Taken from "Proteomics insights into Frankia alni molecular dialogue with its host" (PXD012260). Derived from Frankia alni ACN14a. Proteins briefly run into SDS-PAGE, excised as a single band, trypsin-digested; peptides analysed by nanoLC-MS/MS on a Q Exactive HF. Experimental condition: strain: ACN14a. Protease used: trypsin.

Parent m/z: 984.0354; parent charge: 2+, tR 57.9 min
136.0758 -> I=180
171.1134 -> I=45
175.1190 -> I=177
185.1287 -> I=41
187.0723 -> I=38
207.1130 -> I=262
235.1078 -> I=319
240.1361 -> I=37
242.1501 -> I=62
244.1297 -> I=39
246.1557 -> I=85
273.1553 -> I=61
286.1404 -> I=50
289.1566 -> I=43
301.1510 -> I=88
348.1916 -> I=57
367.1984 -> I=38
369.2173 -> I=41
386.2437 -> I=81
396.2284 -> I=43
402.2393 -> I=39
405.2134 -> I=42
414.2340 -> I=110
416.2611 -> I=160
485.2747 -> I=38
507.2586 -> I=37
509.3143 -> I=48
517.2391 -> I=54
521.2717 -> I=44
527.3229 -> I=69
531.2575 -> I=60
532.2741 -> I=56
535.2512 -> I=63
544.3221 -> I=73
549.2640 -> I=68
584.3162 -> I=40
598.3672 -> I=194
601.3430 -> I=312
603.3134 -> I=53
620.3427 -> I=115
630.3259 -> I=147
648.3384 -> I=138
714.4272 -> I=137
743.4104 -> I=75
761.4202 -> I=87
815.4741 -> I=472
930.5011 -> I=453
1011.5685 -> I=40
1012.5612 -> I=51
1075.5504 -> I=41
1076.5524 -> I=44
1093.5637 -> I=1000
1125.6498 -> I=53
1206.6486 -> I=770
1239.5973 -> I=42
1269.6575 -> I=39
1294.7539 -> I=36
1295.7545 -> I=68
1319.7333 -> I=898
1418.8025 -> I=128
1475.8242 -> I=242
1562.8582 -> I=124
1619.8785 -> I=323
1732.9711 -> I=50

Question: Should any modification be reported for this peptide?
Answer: No, none to report.

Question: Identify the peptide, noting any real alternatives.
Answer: AYIGSGVLLYDTLGQGLAR (confident, 99%)

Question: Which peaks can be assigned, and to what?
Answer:
136.0758: Y immonium
171.1134: int(IG)
175.1190: y1
185.1287: int(LA)
207.1130: a2
235.1078: b2
242.1501: int(GLA)
244.1297: int(SGV)
246.1557: y2
301.1510: int(GSGV)
348.1916: b3
405.2134: b4
416.2611: y4
521.2717: a6
531.2575: b6-18
544.3221: y5
549.2640: b6
584.3162: y6-17
601.3430: y6
620.3427: a7
630.3259: b7-18
648.3384: b7
714.4272: y7
743.4104: b8-18
761.4202: b8
815.4741: y8
930.5011: y9
1075.5504: y10-18
1076.5524: y10-18 iso1
1093.5637: y10
1206.6486: y11
1319.7333: y12
1418.8025: y13
1475.8242: y14
1562.8582: y15
1619.8785: y16
1732.9711: y17

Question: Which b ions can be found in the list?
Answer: b2, b3, b4, b6, b7 and b8.